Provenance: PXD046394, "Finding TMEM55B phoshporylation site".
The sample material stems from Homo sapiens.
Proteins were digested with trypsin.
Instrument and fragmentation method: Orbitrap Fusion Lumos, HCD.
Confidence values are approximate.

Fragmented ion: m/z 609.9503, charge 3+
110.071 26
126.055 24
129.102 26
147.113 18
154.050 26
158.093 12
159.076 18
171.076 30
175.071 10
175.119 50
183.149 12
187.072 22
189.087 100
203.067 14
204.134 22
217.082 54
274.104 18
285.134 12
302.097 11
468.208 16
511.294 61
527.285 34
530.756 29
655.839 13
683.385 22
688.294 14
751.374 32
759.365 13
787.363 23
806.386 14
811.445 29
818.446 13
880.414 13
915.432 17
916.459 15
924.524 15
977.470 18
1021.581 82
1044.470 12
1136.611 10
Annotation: 129.102 [y1-18] | 147.113 [y1] | 159.076 [int EG-28] | 175.071 [int SS] | 187.072 [int EG] | 189.087 [a2] | 203.067 [int DS] | 204.134 [y2] | 217.082 [b2] | 274.104 [b3] | 302.097 [int GED] | 511.294 [y9^2+] | 527.285 [y5] | 655.839 [y12^2+] | 683.385 [y6] | 806.386 [y15^2+] | 811.445 [y7] | 924.524 [y8] | 1021.581 [y9] | 1136.611 [y10]
Top candidate: SEGEDSSDPLQRPPEGK
Estimated probability: 99%
Other candidates: none
Modified residues: none
Molecular formula: C74H118N22O32
Calculated monoisotopic mass: 1826.8282 Da
Share of listed intensity explained: 59%
Bond coverage: 11 of 16
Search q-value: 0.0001
Source protein: Melanoma-associated antigen C1 (MAGEC1, O60732)
Protein's organism: Homo sapiens
Observed mass: 1826.829 Da
Order not shown by the fragments: S1-E2, E4-D5, P13-E15